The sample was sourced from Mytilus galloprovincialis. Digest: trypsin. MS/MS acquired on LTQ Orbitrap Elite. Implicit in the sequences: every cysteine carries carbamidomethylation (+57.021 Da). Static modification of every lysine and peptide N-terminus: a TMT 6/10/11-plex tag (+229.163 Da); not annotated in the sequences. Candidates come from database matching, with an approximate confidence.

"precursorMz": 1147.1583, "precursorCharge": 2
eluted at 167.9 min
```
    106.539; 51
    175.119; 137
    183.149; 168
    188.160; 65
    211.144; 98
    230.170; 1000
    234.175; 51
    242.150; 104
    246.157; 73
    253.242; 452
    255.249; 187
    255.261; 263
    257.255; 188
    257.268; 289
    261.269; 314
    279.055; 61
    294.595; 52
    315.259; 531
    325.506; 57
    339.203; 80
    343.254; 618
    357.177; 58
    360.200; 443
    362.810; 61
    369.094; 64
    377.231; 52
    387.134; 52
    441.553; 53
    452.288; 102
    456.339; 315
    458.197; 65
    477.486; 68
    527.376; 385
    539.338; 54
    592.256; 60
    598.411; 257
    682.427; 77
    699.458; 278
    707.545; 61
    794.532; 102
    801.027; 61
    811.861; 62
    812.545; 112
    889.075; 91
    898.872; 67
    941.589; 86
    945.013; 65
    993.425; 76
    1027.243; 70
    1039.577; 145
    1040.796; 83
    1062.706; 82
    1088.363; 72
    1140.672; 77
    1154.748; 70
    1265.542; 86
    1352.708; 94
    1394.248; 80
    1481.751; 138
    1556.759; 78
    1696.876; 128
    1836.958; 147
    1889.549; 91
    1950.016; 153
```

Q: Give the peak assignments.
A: y1 175.119, whole tag 230.170, y2 246.157, a1 315.259, internal QPI 339.203, b1 343.254, internal IEN 357.177, y3 360.200, internal QPIL 452.288, b2 456.339, y4-NH3 458.197, b3 527.376, b4 598.411, b5 699.458, b6-H2O 794.532, b6 812.545, b7 941.589, y9 1039.577

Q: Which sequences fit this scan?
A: IIAATIENAQPILQIDNAR
Certainty: very high, 99%
Runners-up: nothing close

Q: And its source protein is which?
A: Keratin, type I cytoskeletal 16 (KRT16, P08779, Homo sapiens), residues 178 to 196.

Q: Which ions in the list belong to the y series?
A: y1, y2, y3 and y9.